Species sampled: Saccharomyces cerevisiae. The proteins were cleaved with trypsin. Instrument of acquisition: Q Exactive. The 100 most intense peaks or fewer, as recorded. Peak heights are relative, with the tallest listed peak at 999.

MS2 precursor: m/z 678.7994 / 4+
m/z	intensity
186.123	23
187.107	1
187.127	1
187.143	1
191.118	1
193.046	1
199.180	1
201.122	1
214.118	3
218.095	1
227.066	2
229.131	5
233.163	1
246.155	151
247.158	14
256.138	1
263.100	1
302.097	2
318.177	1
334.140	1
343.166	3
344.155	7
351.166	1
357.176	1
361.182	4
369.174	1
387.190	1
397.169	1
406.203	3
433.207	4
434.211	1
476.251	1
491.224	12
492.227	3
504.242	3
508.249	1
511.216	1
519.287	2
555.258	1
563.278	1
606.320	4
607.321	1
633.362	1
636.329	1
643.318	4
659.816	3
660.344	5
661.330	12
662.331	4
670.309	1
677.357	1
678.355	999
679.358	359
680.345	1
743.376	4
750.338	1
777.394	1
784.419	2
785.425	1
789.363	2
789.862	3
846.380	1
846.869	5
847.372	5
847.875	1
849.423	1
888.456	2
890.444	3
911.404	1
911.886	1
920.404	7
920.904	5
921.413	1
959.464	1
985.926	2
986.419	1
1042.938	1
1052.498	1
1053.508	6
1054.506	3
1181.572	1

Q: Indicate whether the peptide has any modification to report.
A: Nope.

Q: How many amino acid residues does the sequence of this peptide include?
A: Length: 24 residues.

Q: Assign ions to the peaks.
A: 406.203: y4, 519.287: y5, 606.320: y6, 743.376: y7, 890.444: y8, 1053.508: y9, 1181.572: y10, 659.816: y11++, 789.363: y14++, 846.869: y15++, 920.404: y16++, 985.926: y17++, 1042.938: y18++, 214.118: b2, 911.404: y16-H2O++, 911.886: y16-NH3++, 186.123: a2, 302.097: EDG internal, 187.127: a2 isotope, 607.321: y6 isotope, 789.862: y14++ isotope, 847.372: y15++ isotope, 847.875: y15++ 2nd isotope, 920.904: y16++ isotope, 921.413: y16++ 2nd isotope, 986.419: y17++ isotope, 1054.506: y9 isotope

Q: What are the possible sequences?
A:
1) NVEDGLNMFDGSDHQYFHSISSGR (99%)

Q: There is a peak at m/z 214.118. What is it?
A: The ion at m/z 214.118 is b2, corresponding to the first 2 residues (NV), charge 1+.

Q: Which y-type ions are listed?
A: y4, y5, y6, y7, y8, y9, y10, y11, y14, y15, y16, y17 and y18.